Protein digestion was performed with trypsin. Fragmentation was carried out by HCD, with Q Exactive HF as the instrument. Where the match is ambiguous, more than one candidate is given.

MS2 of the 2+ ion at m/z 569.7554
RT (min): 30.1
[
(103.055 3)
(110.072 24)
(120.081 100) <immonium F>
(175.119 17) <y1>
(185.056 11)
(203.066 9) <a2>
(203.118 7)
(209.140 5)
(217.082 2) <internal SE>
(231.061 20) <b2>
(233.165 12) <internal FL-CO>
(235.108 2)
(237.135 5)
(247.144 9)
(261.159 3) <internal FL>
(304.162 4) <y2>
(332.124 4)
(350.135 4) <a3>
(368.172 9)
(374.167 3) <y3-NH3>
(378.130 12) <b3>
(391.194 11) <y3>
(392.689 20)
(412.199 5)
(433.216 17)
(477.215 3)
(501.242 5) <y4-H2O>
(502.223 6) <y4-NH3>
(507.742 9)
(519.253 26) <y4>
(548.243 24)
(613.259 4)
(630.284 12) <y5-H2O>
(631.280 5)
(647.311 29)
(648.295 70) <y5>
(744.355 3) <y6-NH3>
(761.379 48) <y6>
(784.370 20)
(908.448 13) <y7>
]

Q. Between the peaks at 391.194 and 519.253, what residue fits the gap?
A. The two peaks differ by 128.059; this matches glutamine (Q), residue mass 128.059.

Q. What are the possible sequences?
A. DDFLEQSER, 99%

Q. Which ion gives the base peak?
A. That peak, m/z 120.081, is immonium F: the immonium ion of phenylalanine.

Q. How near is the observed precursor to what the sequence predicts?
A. Theoretical m/z = 569.7542, thus error = +2.1 ppm.

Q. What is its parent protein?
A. Alpha-2-antiplasmin (Serpinf2, Q61247), residues 176 to 184.

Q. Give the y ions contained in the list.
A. y1, y2, y3, y4, y5, y6 and y7.